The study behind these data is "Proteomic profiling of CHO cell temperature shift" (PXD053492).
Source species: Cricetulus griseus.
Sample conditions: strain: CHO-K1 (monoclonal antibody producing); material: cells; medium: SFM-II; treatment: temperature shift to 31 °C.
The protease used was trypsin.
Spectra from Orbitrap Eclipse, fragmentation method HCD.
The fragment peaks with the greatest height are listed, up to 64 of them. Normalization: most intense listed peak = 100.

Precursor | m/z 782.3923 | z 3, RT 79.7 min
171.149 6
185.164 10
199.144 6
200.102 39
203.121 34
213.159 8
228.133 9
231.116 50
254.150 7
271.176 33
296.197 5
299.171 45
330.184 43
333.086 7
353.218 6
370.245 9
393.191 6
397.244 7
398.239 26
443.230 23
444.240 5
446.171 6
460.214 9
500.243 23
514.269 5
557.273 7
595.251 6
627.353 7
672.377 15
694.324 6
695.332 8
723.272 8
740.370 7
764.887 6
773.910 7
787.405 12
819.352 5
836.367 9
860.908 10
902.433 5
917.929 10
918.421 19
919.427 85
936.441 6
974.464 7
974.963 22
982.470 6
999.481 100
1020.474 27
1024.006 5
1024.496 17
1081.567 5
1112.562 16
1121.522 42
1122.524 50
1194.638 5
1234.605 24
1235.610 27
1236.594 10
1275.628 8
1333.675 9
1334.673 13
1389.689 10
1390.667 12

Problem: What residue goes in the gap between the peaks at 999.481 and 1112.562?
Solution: Between the peaks lies a gap of 113.081, matching leucine or isoleucine (L/I), for which the residue mass is 113.084.

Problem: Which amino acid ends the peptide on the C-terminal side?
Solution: R (arginine).

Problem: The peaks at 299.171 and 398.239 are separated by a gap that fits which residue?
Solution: It works out to 99.068, which fits valine (V) (residue mass 99.068).

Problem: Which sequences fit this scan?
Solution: AGAVVIDC(cam)GINYIPDDTKPNGR
Chance of being right: 90%
Alternative assignments: none found

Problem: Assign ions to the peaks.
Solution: y4 = 443.230, y6 = 672.377, y7 = 787.405, y8 = 902.433, y9 = 999.481, y9(2+) = 500.243, y10 = 1112.562, y11 = 1275.628, y12 = 1389.689, y12(2+) = 695.332, y16(2+) = 917.929, y17(2+) = 974.464, y18(2+) = 1024.006, b3 = 200.102, b4 = 299.171, b5 = 398.239, y9-NH3 = 982.470, a4 = 271.176, a5 = 370.245, int. GAV = 228.133, int. DC(cam)G = 333.086, int. IDC(cam)G = 446.171

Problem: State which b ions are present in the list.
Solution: b3, b4 and b5.

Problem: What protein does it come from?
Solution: C-1-tetrahydrofolate synthase, cytoplasmic (H671_5g14786, A0A061HZ51), residues 229 to 250; number of other genes with the same peptide: 2.